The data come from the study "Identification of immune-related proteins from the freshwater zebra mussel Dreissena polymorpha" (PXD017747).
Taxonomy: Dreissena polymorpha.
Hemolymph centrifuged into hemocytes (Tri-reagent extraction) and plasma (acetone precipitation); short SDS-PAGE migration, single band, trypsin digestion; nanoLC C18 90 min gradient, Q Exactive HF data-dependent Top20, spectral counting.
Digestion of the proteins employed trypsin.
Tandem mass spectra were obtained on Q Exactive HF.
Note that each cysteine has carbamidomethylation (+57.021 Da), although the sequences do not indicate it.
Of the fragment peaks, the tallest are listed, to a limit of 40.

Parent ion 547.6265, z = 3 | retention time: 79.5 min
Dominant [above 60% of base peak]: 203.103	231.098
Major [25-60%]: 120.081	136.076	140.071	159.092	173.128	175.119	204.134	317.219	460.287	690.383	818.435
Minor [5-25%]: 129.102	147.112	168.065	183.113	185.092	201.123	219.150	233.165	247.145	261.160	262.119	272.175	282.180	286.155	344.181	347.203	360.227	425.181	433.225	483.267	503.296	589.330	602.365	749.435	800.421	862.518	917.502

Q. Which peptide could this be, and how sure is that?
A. VTVFNYVQTELTAR
Confidence: 99%
Competing matches: none found

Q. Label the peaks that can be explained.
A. 120.081 = imm(F); 136.076 = imm(Y); 173.128 = a(2); 175.119 = y(1); 183.113 = b(2)-H2O; 201.123 = b(2); 219.150 = VF-CO internal; 247.145 = VF internal; 262.119 = FN internal; 282.180 = b(3)-H2O; 347.203 = y(3); 425.181 = FNY internal; 460.287 = y(4); 589.330 = y(5); 690.383 = y(6); 800.421 = y(7)-H2O; 818.435 = y(7); 917.502 = y(8)
Further peaks fit a co-eluting peptide: TELFVWIGK (2+, m/z 546.81): 147.112 = y(1); 204.134 = y(2); 231.098 = b(2); 317.219 = y(3); 344.181 = b(3); 503.296 = y(4); 602.365 = y(5); 749.435 = y(6); 862.518 = y(7)